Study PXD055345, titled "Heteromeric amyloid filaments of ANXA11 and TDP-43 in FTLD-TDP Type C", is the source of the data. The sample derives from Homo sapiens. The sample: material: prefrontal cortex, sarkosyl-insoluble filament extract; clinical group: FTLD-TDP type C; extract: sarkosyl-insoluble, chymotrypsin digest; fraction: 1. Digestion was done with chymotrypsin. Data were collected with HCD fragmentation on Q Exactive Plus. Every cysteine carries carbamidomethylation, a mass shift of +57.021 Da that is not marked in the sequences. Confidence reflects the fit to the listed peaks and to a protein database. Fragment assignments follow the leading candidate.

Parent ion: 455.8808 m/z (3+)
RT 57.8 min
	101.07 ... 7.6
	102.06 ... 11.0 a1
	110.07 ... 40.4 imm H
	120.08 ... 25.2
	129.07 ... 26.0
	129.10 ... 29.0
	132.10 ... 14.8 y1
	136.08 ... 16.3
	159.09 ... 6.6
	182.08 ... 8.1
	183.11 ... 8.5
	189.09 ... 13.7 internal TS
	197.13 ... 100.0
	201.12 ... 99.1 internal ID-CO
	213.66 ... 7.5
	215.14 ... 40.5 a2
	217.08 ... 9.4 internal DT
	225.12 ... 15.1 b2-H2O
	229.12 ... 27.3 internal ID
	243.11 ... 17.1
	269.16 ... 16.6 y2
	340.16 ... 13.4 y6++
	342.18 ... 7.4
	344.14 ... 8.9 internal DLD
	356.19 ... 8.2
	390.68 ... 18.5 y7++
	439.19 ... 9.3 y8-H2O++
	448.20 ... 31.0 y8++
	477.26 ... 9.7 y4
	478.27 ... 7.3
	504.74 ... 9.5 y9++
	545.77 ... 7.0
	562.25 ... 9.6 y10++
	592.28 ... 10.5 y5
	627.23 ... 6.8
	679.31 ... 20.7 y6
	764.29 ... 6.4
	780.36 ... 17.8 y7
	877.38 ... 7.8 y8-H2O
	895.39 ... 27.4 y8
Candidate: EIDLDTSDHAHL
Certainty: secure, 99%
Mods: none
Molecular formula: C57H88N16O23
Precursor error: -0.2 ppm
Matched intensity: 62%
Backbone bonds with an ion: 9 of 11
Protein match: ATP-dependent 6-phosphofructokinase, muscle type (PFKM, P08237)
Protein positions: 756-767
Protein's organism: Homo sapiens